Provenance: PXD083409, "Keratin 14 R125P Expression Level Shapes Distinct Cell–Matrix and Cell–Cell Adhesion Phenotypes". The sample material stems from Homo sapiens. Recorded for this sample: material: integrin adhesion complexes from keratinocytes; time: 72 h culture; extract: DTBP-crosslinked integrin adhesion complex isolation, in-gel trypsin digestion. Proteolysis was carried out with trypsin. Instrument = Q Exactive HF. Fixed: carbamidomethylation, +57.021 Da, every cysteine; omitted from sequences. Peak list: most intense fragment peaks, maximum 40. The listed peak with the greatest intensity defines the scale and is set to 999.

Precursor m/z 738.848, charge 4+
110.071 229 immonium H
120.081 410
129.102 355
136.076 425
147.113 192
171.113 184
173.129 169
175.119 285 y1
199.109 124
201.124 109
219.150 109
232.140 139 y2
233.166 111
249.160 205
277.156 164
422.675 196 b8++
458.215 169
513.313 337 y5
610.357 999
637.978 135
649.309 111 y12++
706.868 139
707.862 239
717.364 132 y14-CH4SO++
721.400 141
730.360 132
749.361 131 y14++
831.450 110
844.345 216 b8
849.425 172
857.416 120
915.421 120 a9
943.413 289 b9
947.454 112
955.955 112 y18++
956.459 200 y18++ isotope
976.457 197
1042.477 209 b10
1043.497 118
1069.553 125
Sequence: M(+15.99)CLAHSAGVVPTSQSLADM(+15.99)QDHAPAIGR
Assignment confidence: high, 90%
Other contenders: none
Monoisotopic mass: 2951.3688 Da
Share of listed intensity explained: 33%
Bonds covered: 8 of 27
Taxon: Homo sapiens